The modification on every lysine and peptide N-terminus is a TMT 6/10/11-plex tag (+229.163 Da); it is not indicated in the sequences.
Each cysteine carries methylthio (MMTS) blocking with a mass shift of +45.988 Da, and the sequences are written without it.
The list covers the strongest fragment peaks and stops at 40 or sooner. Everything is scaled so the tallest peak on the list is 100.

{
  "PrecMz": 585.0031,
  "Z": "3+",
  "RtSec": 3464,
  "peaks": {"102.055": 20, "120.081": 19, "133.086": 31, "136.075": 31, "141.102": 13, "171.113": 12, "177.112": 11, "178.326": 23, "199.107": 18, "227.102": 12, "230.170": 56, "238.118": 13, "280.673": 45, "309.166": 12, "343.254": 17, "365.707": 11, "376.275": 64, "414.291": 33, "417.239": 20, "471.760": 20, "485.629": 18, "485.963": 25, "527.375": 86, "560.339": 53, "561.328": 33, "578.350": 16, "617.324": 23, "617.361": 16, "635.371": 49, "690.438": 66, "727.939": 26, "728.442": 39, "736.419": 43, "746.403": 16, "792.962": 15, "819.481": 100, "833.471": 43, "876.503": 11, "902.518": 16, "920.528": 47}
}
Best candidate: IALYETPTGW[+15.9949]K
Chance of being right: 0.90
Other possibilities: none close
Modifications: oxidation on W10
Precursor error: +0.6 ppm
Intensity explained: 69%
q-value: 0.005
Organism: Mus musculus
Residues whose order the peaks leave open: none
Peak labels:
m/z 376.28: y1+
m/z 578.35: y2+
m/z 635.37: y3+
m/z 736.42: y4+
m/z 833.47: y5+
m/z 417.24: y5++
m/z 343.25: b1+
m/z 414.29: b2+
m/z 527.38: b3+
m/z 690.44: b4+
m/z 819.48: b5+
m/z 920.53: b6+
m/z 560.34: y2-H2O+
m/z 561.33: y2-NH3+
m/z 617.36: y3-H2O+
m/z 902.52: b6-H2O+
m/z 171.11: int TP-CO
m/z 199.11: int TP
m/z 102.06: imm. E
m/z 136.08: imm. Y
m/z 230.17: cleaved tag

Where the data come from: The sample originates from Mus musculus. Conditions of this sample: strain: C57BL/6J; material: quadriceps muscle; extract: TiO2 phosphopeptide enrichment (acetyl-lysine flow-through); sex: female; mixed groups: young, aged, aged + Corylin, pooled reference. The digesting enzyme was trypsin. These spectra were measured on Orbitrap Fusion Lumos.